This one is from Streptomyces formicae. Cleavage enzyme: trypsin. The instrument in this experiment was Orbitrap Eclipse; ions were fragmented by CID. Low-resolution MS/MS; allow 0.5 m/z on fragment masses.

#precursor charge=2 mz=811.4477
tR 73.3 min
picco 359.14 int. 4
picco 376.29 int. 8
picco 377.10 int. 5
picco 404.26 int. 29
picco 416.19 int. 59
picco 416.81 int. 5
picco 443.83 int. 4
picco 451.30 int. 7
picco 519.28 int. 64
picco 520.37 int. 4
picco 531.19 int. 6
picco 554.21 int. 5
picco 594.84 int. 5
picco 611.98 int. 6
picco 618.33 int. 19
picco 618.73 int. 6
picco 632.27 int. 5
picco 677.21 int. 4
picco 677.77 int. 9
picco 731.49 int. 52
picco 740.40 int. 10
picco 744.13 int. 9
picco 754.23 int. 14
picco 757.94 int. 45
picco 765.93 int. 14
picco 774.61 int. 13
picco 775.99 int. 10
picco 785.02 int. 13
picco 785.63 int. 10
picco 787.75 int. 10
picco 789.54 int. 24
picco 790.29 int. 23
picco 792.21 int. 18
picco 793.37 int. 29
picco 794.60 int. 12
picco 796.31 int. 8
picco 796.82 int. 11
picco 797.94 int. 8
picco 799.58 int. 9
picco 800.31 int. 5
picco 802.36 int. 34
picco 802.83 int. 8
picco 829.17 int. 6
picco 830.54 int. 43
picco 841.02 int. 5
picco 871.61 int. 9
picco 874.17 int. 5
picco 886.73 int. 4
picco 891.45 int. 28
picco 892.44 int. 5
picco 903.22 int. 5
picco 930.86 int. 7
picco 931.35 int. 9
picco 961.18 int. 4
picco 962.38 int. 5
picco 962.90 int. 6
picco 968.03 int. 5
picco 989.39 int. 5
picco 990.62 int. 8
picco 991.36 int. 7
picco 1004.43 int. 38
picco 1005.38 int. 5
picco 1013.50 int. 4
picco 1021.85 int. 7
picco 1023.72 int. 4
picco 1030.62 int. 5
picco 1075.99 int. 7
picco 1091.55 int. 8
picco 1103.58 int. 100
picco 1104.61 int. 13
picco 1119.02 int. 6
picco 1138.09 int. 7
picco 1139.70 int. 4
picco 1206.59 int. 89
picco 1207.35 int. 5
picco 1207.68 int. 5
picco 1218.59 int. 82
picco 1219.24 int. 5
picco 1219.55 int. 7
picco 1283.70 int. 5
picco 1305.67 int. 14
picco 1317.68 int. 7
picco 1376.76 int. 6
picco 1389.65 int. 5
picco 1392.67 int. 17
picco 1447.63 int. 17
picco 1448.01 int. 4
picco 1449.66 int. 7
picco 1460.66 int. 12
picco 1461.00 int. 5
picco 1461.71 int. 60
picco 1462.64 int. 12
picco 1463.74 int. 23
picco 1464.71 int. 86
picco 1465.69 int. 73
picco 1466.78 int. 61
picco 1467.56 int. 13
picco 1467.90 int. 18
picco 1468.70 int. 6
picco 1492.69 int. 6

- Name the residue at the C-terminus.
  Arginine, R.

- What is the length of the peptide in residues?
  12 residues.

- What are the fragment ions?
  416.19 y4 | 531.19 y5 | 632.27 y6 | 792.21 y7 | 891.45 y8 | 1004.43 y9 | 1103.58 y10 | 1218.59 y11 | 404.26 b1 | 519.28 b2 | 618.33 b3 | 731.49 b4 | 830.54 b5 | 990.62 b6 | 1091.55 b7 | 1206.59 b8 | 1305.67 b9 | 1376.76 b10 | 1447.63 b11 | 376.29 a1 | 802.36 precursor-H2O^2 | 520.37 b2 iso1 | 892.44 y8 iso1 | 1005.38 y9 iso1 | 1104.61 y10 iso1

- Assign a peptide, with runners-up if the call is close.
  [+304.2071]-VDVLVC[+57.0215]TDVAAR
Probability: 99%

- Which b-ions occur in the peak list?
  b1, b2, b3, b4, b5, b6, b7, b8, b9, b10 and b11.

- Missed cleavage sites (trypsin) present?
  Zero missed sites.

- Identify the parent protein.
  RNA helicase (KY5_5274c, A0A291QFB0), residues 277 to 288 (shared; other genes: 1).